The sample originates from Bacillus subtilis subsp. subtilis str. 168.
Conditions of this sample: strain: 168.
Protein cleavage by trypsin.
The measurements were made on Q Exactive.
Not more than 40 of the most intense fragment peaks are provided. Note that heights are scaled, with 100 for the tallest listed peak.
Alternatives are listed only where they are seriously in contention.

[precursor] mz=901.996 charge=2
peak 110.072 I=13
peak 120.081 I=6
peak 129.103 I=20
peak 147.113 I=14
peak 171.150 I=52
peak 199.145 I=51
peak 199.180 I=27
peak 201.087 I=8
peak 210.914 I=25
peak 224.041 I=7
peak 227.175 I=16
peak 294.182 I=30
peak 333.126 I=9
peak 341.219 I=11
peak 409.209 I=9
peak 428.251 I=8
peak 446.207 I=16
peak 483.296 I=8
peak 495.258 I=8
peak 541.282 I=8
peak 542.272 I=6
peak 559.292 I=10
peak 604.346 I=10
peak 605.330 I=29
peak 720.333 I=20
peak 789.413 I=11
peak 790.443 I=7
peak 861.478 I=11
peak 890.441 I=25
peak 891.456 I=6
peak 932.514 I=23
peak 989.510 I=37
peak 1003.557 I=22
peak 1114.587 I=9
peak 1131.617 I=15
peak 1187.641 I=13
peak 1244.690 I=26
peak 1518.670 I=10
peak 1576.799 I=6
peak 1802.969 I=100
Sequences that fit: {"IINSMLQAAAGKPVN[Deamidated]FK": 0.99}
Theoretical neutral mass: 1801.9760 Da
Explained intensity: 45%
Cleavages seen: 13 of 16
Precursor neutral mass: 1801.977 Da
What each peak is:
y1 +K: 147.113
y2 +F: 294.182
y3 +N[Deamidated]: 409.209
y5 +PV: 605.330
y7 +GK: 790.443
y8 +A: 861.478
y9 +A: 932.514
y10 +A: 1003.557
y11 +Q: 1131.617
y12 +L: 1244.690
y15 +NSM: 1576.799
b2 +II: 227.175
b3 +N: 341.219
b4 +S: 428.251
b5 +M: 559.292
y1-H2O: 129.103
y11-NH3: 1114.587
b5-H2O: 541.282
b5-NH3: 542.272
a2: 199.180
int. NSM: 333.126
int. INSM: 446.207
F immonium: 120.081